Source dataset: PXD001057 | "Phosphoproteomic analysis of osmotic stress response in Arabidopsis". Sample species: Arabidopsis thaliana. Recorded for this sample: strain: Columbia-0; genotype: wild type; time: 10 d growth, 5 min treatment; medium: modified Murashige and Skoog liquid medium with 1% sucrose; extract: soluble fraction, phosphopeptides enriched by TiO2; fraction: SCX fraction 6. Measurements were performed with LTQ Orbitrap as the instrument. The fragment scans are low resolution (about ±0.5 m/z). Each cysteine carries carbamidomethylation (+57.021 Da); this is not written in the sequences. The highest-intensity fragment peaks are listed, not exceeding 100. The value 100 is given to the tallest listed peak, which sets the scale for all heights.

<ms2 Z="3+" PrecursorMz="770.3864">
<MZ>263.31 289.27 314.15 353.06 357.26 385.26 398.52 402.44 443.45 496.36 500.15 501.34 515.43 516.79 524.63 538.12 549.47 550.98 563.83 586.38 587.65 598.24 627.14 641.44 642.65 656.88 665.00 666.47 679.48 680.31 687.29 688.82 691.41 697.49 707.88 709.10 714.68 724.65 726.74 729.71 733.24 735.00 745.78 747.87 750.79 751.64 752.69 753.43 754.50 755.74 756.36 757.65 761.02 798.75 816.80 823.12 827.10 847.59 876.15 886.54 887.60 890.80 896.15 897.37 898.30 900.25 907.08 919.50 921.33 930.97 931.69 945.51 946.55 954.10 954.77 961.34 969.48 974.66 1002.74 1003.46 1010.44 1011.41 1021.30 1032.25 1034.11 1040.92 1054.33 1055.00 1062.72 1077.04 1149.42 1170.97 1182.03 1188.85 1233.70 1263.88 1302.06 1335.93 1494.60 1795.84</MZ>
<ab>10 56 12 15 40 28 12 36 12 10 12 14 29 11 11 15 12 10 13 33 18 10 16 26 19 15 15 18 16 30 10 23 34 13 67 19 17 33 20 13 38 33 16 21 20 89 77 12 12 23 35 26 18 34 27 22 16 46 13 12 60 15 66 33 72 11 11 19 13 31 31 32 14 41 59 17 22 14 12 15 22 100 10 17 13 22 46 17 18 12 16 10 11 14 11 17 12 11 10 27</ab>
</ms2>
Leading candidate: no peptide assigned
Observed mass: 2308.137 Da